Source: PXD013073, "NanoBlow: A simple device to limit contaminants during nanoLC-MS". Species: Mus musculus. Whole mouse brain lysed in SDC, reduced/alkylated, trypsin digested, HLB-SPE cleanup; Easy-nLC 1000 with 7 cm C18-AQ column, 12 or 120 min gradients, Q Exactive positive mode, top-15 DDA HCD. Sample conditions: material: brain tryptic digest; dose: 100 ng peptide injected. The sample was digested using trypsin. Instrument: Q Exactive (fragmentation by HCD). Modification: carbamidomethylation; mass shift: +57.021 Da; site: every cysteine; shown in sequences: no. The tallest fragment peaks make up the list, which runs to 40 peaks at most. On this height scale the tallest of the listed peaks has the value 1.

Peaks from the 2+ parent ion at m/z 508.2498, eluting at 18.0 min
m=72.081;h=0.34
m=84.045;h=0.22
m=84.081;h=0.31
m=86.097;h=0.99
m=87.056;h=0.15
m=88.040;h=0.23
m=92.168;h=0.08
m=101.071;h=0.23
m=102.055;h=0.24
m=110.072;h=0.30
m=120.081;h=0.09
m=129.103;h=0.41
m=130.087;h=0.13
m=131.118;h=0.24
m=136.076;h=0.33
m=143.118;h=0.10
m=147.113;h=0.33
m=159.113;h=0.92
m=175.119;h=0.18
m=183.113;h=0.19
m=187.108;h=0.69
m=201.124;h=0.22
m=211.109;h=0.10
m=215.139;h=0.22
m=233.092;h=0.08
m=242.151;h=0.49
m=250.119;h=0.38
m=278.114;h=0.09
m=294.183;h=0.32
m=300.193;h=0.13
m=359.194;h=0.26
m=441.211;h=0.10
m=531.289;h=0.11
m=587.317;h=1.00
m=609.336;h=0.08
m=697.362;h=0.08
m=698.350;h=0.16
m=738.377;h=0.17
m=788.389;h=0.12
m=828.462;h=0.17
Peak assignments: 147.113 [y1 +K], 359.194 [y3 +PD], 609.336 [y5 +LH], 738.377 [y6 +E], 278.114 [b2 +NY], 129.103 [y1-H2O], 130.087 [y1-NH3], 87.056 [a1], 250.119 [a2], 84.045 [imm(E-H2O)], 84.081 [imm(K-NH3)], 86.097 [imm(L/I)], 88.040 [imm(D)], 102.055 [imm(E)], 110.072 [imm(H)], 136.076 [imm(Y)]
Shortlist:
* NYELHPDK (0.99)
Mods: none | Theoretical neutral mass: 1014.4771 Da | Error: +7.9 ppm | Matched intensity: 42% | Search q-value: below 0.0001